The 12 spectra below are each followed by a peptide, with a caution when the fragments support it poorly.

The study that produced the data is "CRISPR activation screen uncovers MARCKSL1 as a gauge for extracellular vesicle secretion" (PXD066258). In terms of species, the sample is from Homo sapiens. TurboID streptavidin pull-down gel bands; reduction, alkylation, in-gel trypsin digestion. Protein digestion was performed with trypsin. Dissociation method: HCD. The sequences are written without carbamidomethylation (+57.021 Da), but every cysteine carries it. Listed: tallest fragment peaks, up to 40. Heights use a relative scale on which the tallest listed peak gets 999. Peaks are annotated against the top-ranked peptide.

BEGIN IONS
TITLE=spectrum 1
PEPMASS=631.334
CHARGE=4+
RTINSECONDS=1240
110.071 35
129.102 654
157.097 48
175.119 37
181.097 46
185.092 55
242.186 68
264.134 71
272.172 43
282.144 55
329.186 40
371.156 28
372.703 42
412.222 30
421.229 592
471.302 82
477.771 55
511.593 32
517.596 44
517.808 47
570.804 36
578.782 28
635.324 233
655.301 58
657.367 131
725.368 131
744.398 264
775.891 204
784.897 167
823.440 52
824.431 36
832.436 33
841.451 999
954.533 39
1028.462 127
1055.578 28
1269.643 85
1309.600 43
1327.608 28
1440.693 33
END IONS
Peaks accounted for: 129.102 VG-CO internal | 157.097 VG internal | 175.119 y1+ | 185.092 PS internal | 242.186 b2+ | 272.172 y2+ | 329.186 y6++ | 371.156 PSGE internal | 372.703 y7++ | 412.222 y8-H2O++ | 421.229 y8++ | 471.302 y4+ | 477.771 y9++ | 570.804 b11++ | 635.324 b12++ | 657.367 y6+ | 725.368 b14-H2O++ | 744.398 y7+ | 775.891 b15-H2O++ | 784.897 b15++ | 823.440 y8-H2O+ | 824.431 y8-NH3+ | 832.436 b16-H2O++ | 841.451 y8+ | 954.533 y9+ | 1055.578 y10+ | 1269.643 b12+
Ranked matches:
1. IKGDAVGRVDEEPTTLPSGEAKPR, probability 0.90
Formula: C107H180N32O38
Theoretical neutral mass: 2521.3136 Da
Share of listed intensity explained: 87%
Protein match: WASH complex subunit 2A (WASHC2A, Q641Q2)
Taxon: Homo sapiens
Stretches of unproven order: I1-K2, G3-E11, P13-T14, G19-E20, A21-K22

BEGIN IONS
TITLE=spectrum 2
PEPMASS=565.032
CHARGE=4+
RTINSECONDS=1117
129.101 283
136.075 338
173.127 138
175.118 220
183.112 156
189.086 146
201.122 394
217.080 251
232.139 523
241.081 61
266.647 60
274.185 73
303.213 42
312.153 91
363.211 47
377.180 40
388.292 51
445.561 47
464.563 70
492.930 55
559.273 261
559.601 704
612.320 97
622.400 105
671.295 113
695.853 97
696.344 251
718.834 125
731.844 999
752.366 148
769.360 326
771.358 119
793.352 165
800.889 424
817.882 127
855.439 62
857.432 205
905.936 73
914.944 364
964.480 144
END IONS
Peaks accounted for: 129.101 y1-H2O+ | 173.127 a2+ | 183.112 b2-H2O+ | 201.122 b2+ | 312.153 b3-H2O+ | 363.211 PHK internal | 388.292 y3+ | 622.400 y5+ | 800.889 y13++ | 857.432 y14++ | 905.936 y15-H2O++ | 914.944 y15++ | 964.480 y16++
Ranked matches:
1. LSEVDIDDDERPHNPHKIK, probability 0.90
Formula: C96H153N29O34
Theoretical neutral mass: 2256.1135 Da
Share of listed intensity explained: 31%
Protein match: Spliceosome-associated protein CWC27 homolog (CWC27, Q6UX04)
Taxon: Homo sapiens
Stretches of unproven order: L1-S2, D7-N14, P15-H16, K17-K19

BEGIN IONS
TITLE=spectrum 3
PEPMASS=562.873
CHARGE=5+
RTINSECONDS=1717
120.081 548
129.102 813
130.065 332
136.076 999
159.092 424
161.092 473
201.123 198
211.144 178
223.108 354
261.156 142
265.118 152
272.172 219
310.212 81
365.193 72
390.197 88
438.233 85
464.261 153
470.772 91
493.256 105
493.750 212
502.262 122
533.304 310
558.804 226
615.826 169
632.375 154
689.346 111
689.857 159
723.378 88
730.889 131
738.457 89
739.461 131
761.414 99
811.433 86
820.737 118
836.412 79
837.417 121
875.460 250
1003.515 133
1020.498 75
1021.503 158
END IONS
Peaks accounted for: 120.081 imm F | 136.076 imm Y | 159.092 imm W | 161.092 a2+ | 201.123 VT internal | 438.233 y7++ | 493.256 y8-H2O++ | 493.750 y8-NH3++ | 502.262 y8++ | 533.304 y4+ | 558.804 y9++ | 615.826 y10++ | 632.375 y5+ | 761.414 y6+ | 875.460 y7+ | 1003.515 y8+
Ranked matches:
1. TSYEEFTHKDGVWNLQNEVTKER, probability 0.90
Formula: C123H184N34O42
Theoretical neutral mass: 2809.3307 Da
Share of listed intensity explained: 53%
Protein match: Pre-mRNA-processing-splicing factor 8 (PRPF8, Q6P2Q9)
Taxon: Homo sapiens
Stretches of unproven order: T1-W13, T20-R23

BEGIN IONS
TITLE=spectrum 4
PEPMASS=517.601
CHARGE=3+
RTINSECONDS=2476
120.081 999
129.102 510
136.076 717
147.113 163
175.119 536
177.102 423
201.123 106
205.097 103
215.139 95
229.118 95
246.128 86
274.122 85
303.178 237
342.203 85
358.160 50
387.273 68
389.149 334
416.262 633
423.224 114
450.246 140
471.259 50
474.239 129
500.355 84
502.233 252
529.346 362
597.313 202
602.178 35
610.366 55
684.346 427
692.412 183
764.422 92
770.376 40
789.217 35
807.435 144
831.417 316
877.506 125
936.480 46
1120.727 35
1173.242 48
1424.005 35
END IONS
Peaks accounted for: 136.076 imm Y | 175.119 y1+ | 201.123 LD-CO internal | 229.118 LD internal | 246.128 a2+ | 274.122 b2+ | 303.178 y2+ | 342.203 LDI internal | 358.160 LED internal | 389.149 b3+ | 416.262 y3+ | 474.239 a4+ | 502.233 b4+ | 529.346 y4+ | 692.412 y5+ | 807.435 y6+ | 936.480 y7+
Ranked matches:
1. CLDILEDYLIQR, probability 0.99
Formula: C68H111N17O22S
Theoretical neutral mass: 1549.7810 Da
Share of listed intensity explained: 49%
Stretches of unproven order: C1-L2

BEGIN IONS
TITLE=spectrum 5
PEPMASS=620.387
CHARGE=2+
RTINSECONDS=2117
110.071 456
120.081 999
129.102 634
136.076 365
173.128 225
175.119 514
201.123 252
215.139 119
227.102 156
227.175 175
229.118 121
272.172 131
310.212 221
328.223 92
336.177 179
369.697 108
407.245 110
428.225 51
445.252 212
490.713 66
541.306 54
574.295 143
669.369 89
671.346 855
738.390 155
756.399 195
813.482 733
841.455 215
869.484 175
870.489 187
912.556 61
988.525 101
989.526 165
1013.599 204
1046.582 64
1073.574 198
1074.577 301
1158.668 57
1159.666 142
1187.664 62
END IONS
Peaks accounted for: 175.119 y1+ | 227.175 b2+ | 310.212 b3-H2O+ | 328.223 b3+ | 407.245 y7++ | 813.482 y7+ | 912.556 y8+ | 1013.599 y9+
Ranked matches:
1. LLTVPVETVLR, probability 0.90
Formula: C57H102N14O16
Theoretical neutral mass: 1238.7598 Da
Share of listed intensity explained: 23%
Protein match: snRNA-activating protein complex subunit 4 (SNAPC4, Q5SXM2)
Taxon: Homo sapiens
Stretches of unproven order: P5-L10

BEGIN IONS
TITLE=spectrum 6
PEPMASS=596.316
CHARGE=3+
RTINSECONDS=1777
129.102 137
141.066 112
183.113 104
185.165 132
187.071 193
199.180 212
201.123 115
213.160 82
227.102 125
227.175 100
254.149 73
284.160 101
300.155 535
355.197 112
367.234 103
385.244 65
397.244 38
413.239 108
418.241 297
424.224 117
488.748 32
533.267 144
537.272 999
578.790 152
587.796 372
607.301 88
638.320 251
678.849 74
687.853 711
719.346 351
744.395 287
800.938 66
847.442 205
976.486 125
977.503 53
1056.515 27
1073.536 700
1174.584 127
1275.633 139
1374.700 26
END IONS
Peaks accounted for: 183.113 VT-H2O internal | 185.165 IV-CO internal | 187.071 b2+ | 199.180 LI-CO internal | 201.123 VT internal | 213.160 IV internal | 227.102 PE internal | 227.175 LI internal | 300.155 b3+ | 355.197 PEK internal | 385.244 a4+ | 413.239 b4+ | 418.241 y4+ | 424.224 y7++ | 488.748 y8++ | 533.267 y5+ | 537.272 y9++ | 578.790 y10-H2O++ | 587.796 y10++ | 638.320 y11++ | 678.849 y12-H2O++ | 687.853 y12++ | 719.346 y6+ | 744.395 y13++ | 800.938 y14++ | 847.442 y7+ | 976.486 y8+ | 1056.515 y9-NH3+ | 1073.536 y9+ | 1174.584 y10+ | 1275.633 y11+ | 1374.700 y12+
Ranked matches:
1. ADLIVTTPEKWDGVSR, probability 0.99
Formula: C79H127N21O26
Theoretical neutral mass: 1785.9261 Da
Share of listed intensity explained: 91%
Protein match: Activating signal cointegrator 1 complex subunit 3 (ASCC3, Q8N3C0)
Taxon: Homo sapiens
Stretches of unproven order: A1-D2, G13-R16

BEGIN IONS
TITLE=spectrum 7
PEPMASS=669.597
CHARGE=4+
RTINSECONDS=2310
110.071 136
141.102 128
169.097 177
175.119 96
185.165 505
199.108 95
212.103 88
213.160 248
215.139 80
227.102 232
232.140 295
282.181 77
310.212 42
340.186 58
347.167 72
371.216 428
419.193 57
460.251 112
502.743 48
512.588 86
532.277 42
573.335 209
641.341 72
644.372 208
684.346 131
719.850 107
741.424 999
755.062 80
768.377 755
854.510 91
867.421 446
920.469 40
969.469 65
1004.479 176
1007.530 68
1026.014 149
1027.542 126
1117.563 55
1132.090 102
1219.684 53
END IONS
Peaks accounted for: 110.071 imm H | 175.119 y1+ | 215.139 b2+ | 310.212 b3-H2O+ | 419.193 PSSF internal | 502.743 y8++ | 512.588 y13+++ | 532.277 PSSFL internal | 719.850 y12++ | 768.377 y13++ | 867.421 y7+ | 1004.479 y8+ | 1027.542 b9+ | 1117.563 y9+
Ranked matches:
1. LTITQLENNIPSSFLHPNWASHR, probability 0.90
Formula: C120H183N35O35
Theoretical neutral mass: 2674.3616 Da
Share of listed intensity explained: 32%
Protein match: Nucleosome-remodeling factor subunit BPTF (BPTF, Q12830)
Taxon: Homo sapiens
Stretches of unproven order: L1-T2, I3-N9, S12-F14, P17-H22

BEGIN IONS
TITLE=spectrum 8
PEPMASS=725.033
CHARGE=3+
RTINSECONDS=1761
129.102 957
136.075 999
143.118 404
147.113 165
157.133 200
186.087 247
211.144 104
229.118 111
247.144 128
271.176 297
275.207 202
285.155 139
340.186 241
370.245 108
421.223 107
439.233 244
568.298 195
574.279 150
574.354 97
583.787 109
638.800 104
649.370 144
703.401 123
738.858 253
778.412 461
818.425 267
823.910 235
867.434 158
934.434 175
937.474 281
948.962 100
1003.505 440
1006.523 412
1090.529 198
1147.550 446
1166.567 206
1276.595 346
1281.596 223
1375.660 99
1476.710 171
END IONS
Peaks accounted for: 129.102 y1-H2O+ | 147.113 y1+ | 285.155 b3+ | 574.279 y10++ | 738.858 y13++ | 1147.550 y10+ | 1375.660 y12+ | 1476.710 y13+
Ranked matches:
1. NIGALDLTLDNPLMEVETSK, probability 0.65
2. anything else, probability 0.35

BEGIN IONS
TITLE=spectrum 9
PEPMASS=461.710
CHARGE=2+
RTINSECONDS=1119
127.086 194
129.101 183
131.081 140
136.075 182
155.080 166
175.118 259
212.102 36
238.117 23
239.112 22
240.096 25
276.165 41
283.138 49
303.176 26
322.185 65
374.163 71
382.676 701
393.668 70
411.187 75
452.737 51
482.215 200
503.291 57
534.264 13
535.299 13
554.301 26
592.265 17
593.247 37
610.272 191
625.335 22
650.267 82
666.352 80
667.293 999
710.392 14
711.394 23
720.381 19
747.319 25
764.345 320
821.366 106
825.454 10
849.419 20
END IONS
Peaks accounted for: 127.086 GP-CO internal | 131.081 a2+ | 155.080 GP internal | 175.118 y1+ | 212.102 GPG internal | 238.117 b3-H2O+ | 283.138 PGQ internal | 322.185 y2+ | 374.163 y6-NH3++ | 382.676 y6++ | 411.187 y7++ | 482.215 y3+ | 592.265 y4-H2O+ | 593.247 y4-NH3+ | 610.272 y4+ | 650.267 y5-NH3+ | 667.293 y5+ | 747.319 y6-NH3+ | 764.345 y6+ | 821.366 y7+
Ranked matches:
1. TGPGQCFR, probability 0.99
Formula: C38H59N13O12S
Theoretical neutral mass: 921.4127 Da
Share of listed intensity explained: 81%
Protein match: Pre-mRNA-splicing factor ATP-dependent RNA helicase PRP16 (DHX38, Q92620)
Taxon: Homo sapiens
Stretches of unproven order: none

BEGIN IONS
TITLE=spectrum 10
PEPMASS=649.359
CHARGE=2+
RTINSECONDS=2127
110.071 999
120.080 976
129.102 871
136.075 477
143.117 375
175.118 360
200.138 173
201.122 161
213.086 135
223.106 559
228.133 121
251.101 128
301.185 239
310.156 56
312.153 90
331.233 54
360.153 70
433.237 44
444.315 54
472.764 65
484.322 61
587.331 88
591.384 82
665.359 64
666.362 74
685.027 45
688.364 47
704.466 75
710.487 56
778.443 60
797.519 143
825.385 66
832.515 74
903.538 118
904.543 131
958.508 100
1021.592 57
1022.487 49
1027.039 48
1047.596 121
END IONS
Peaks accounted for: 120.080 imm F | 129.102 y1-H2O+ | 136.075 imm Y | 223.106 a2+ | 251.101 b2+ | 331.233 y3+ | 444.315 y4+ | 591.384 y5+ | 704.466 y6+
Ranked matches:
1. SYSQQLFLALK, probability 0.99
Formula: C61H96N14O17
Theoretical neutral mass: 1296.7078 Da
Share of listed intensity explained: 43%
Protein match: Serine/threonine-protein kinase PRP4 homolog (PRP4K, Q13523)
Taxon: Homo sapiens
Stretches of unproven order: S1-Y2, S3-Q5, A9-K11

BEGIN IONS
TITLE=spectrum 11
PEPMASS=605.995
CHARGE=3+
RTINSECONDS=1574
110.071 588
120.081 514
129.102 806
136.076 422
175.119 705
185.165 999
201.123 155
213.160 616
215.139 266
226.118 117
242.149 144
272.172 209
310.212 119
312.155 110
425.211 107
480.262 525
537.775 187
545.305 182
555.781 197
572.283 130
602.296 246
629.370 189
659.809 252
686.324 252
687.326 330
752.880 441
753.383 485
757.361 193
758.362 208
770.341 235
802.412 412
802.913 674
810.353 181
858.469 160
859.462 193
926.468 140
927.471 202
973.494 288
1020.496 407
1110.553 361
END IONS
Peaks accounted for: 110.071 imm H | 175.119 y1+ | 185.165 a2+ | 213.160 b2+ | 242.149 AVA internal | 545.305 y5+ | 555.781 y10++ | 752.880 y14++ | 753.383 y14++ M+1 | 802.412 y15++ | 802.913 y15++ M+1 | 858.469 y8+ | 973.494 y9+ | 1110.553 y10+
Ranked matches:
1. VLVSLGHHDEALAVAER, probability 0.90
Formula: C79H130N24O25
Theoretical neutral mass: 1814.9639 Da
Share of listed intensity explained: 48%
Protein match: Tetratricopeptide repeat protein 28 (TTC28, Q96AY4)
Taxon: Homo sapiens
Stretches of unproven order: V1-L2, S4-H7, E10-L12, A13-E16

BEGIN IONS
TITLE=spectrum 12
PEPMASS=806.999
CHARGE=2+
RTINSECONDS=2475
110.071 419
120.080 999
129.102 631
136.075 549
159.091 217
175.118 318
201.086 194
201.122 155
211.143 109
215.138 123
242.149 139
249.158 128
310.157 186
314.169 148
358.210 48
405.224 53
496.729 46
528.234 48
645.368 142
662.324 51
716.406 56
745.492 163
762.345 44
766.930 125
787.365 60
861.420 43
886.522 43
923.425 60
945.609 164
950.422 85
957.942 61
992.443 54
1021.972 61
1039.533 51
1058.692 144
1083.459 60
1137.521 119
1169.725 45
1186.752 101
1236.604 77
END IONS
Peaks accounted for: 120.080 imm F | 129.102 y1-H2O+ | 201.086 b2+ | 314.169 b3+ | 358.210 IPF internal | 745.492 y6+ | 945.609 y8+ | 1058.692 y9+ | 1169.725 y10-NH3+ | 1186.752 y10+
Ranked matches:
1. EALLQISIPFLLKK, probability 0.90
Formula: C78H133N17O19
Theoretical neutral mass: 1611.9964 Da
Share of listed intensity explained: 42%
Protein match: Protein Niban 2 (NIBAN2, Q96TA1)
Taxon: Homo sapiens
Stretches of unproven order: E1-A2, S7-I8, P9-K14